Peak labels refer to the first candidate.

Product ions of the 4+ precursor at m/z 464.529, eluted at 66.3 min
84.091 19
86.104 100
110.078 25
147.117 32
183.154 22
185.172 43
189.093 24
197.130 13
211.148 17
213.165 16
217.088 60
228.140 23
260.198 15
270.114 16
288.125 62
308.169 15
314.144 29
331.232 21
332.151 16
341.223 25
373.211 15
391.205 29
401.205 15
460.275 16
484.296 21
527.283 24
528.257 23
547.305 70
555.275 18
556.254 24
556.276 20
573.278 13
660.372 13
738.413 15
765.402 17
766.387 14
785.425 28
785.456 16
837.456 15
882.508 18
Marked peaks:
y1 147.117
y2 260.198
y3 331.232
y4 460.275
y5 547.305
y6 660.372
b2 213.165
b3 341.223
b7 785.456
b8 882.508
a2 185.172
SEA-H2O internal 270.114
SEA internal 288.125
LGH internal 308.169
GHH internal 332.151
LSEA internal 401.205
Shortlist: {"IVQLGHHPLVTLSEAIK": 0.50, "IVQLGHHPLVTLSEALK": 0.50}
Leucine and isoleucine cannot be told apart here.
Measured neutral mass: 1854.087 Da

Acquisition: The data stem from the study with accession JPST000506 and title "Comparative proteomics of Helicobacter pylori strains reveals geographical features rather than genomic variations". Experimental condition: organism: Helicobacter pylori. Proteins were digested with trypsin.